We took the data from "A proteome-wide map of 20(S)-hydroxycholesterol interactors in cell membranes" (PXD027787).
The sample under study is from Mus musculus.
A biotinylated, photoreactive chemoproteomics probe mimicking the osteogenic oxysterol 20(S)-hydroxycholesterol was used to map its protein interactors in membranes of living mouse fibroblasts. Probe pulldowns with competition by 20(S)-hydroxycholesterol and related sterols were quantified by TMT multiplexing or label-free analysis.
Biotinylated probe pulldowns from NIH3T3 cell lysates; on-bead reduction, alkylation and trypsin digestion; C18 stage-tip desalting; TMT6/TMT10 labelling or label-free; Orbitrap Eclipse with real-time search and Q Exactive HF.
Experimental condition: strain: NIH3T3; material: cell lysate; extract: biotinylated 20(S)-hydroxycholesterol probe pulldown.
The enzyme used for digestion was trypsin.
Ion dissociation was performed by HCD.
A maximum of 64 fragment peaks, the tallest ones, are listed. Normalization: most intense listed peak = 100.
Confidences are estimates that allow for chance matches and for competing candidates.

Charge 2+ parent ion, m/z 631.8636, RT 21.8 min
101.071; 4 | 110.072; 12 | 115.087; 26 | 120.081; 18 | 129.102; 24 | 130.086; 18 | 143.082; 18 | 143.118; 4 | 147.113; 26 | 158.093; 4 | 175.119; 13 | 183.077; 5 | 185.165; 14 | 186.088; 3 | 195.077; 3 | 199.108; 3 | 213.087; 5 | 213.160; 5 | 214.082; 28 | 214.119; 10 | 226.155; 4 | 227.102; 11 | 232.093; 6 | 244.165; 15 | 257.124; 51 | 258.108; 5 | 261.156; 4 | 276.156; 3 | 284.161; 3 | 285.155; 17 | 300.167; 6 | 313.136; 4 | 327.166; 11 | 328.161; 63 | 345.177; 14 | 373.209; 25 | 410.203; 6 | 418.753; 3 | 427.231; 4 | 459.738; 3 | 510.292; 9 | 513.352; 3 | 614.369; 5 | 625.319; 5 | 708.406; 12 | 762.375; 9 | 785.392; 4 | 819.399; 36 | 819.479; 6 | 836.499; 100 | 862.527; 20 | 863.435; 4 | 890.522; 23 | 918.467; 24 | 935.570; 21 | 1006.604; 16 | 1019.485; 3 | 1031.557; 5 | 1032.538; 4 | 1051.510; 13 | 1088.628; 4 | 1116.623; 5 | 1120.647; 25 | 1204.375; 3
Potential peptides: {"[Carbamyl]-VNAVPRPIPEK": "high, 85%", "another sequence or form": "very low, 15%"}
Molecular formula: C56H95N17O16 | Monoisotopic mass: 1261.7143 Da | Mass error: -1.3 ppm | Explained intensity: 62% | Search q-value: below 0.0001 | Source protein: Transmembrane 9 superfamily member 3 (Tm9sf3, Q9ET30) | Observed mass: 1261.713 Da
Explained peaks:
y7: 836.50
b3: 328.16
b2: 257.12
y1: 147.11
a1: 115.09
y10: 1120.65
y3: 373.21
y1-H2O: 129.10
b8: 890.52
y8: 935.57
a8: 862.53
b1: 143.08
y1-NH3: 130.09
int NAV: 285.16
y9: 1006.60
int PE: 227.10
y7-NH3: 819.48
a3: 300.17
b4-NH3: 410.20
b10: 1116.62
b4: 427.23
int NA-CO: 158.09
a10: 1088.63
int PE-CO: 199.11
y7^2: 418.75
int NA: 186.09
y2: 276.16